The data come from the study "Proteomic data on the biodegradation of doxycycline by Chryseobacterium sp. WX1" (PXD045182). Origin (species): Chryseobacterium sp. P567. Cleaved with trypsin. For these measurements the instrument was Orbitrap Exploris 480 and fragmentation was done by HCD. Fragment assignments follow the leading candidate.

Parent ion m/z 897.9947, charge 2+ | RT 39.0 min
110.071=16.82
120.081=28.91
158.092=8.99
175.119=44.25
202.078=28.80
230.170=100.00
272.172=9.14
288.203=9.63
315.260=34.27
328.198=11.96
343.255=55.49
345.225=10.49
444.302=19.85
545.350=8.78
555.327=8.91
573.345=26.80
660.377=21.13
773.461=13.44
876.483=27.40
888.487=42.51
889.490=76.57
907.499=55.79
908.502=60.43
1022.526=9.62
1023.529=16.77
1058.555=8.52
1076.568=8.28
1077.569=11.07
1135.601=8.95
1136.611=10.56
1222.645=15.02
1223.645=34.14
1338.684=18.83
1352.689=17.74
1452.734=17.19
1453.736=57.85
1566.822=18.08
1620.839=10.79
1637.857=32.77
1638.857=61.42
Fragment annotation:
175.119 y1
288.203 y2
345.225 y3
907.499 y8
1022.526 y9
1135.601 y10
1222.645 y11
1452.734 y13
343.255 b1
444.302 b2
573.345 b3
660.377 b4
773.461 b5
888.487 b6
1076.568 b8
1223.645 b9
158.092 y1-17
328.198 y3-17
1058.555 b8-18
315.260 a1
545.350 a3
120.081 immonium F
230.170 tag ion
908.502 y8 M+1
1077.569 b8 M+1
1136.611 y10 M+1
Sequence: (tmt)-LTESIDSTFNIGIR
ID confidence: high, 99%
Modifications: a TMT 6/10/11-plex tag on the N-terminus; Molecular formula: C76[13C]4H132N19[15N]O26; Matched intensity: 63%; Bond coverage: 11 of 13; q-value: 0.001